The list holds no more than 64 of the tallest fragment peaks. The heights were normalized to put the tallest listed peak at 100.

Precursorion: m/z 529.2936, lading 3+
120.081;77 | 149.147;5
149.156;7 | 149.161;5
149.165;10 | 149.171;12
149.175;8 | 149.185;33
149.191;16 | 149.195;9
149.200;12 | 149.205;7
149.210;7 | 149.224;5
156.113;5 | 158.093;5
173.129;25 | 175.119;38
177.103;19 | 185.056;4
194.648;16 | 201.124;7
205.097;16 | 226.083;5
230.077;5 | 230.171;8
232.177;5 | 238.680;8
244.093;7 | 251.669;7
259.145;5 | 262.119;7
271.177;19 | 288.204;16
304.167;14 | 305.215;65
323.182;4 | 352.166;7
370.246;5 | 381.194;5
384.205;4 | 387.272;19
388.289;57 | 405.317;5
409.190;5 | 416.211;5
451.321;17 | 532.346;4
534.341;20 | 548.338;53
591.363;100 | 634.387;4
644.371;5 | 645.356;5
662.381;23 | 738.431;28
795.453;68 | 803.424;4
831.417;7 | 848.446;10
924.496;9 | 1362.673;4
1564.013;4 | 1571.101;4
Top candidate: [TMTpro]-KDNEGFGFVLR
Estimated probability: 65%
Could also be: K[TMTpro]DNEGFGFVLR - 30%
From protein: SH3 and multiple ankyrin repeat domains protein 2 (Shank2, Q80Z38); Protein positions: 253-263; Organism: Mus musculus
Fragment assignments (best match):
120.081;77 [immonium F] | 149.147;5 [unassigned]
149.156;7 [unassigned] | 149.161;5 [unassigned]
149.165;10 [unassigned] | 149.171;12 [unassigned]
149.175;8 [unassigned] | 149.185;33 [unassigned]
149.191;16 [unassigned] | 149.195;9 [unassigned]
149.200;12 [unassigned] | 149.205;7 [unassigned]
149.210;7 [unassigned] | 149.224;5 [unassigned]
156.113;5 [unassigned] | 158.093;5 [y1-NH3]
173.129;25 [unassigned] | 175.119;38 [y1]
177.103;19 [internal GF-CO] | 185.056;4 [unassigned]
194.648;16 [unassigned] | 201.124;7 [unassigned]
205.097;16 [internal GF] | 226.083;5 [internal NE-H2O]
230.077;5 [internal DN] | 230.171;8 [unassigned]
232.177;5 [unassigned] | 238.680;8 [unassigned]
244.093;7 [internal NE] | 251.669;7 [unassigned]
259.145;5 [unassigned] | 262.119;7 [internal GFG]
271.177;19 [y2-NH3] | 288.204;16 [y2]
304.167;14 [internal GFV] | 305.215;65 [intact tag]
323.182;4 [b3-NH3++] | 352.166;7 [internal FGF]
370.246;5 [y3-NH3] | 381.194;5 [unassigned]
384.205;4 [unassigned] | 387.272;19 [y3]
388.289;57 [unassigned] | 405.317;5 [a1]
409.190;5 [internal GFGF] | 416.211;5 [b5-NH3++]
451.321;17 [unassigned] | 532.346;4 [unassigned]
534.341;20 [y4] | 548.338;53 [b2]
591.363;100 [y5] | 634.387;4 [a3]
644.371;5 [b3-H2O] | 645.356;5 [b3-NH3]
662.381;23 [b3] | 738.431;28 [y6]
795.453;68 [y7] | 803.424;4 [unassigned]
831.417;7 [b5-NH3] | 848.446;10 [b5]
924.496;9 [y8] | 1362.673;4 [unassigned]
1564.013;4 [unassigned] | 1571.101;4 [unassigned]

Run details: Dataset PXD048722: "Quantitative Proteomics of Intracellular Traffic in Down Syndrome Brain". Material from Mus musculus was analysed. The study asks whether chronic fluoxetine treatment in young adulthood changes the synaptic proteome of the cerebral cortex in the Ts65Dn Down syndrome mouse model compared with euploid littermates. Male trisomic and euploid mice received fluoxetine or water from 28 to 88 days of age (4 per group), and synaptic fractions were compared by multiplexed quantitative proteomics. The sample: strain: Ts65Dn x B6C3F1 offspring; material: cerebral cortex synaptic fraction; extract: Triton-insoluble synaptic fraction. Peptides were generated by digestion with trypsin. Analysis was carried out on Orbitrap Fusion.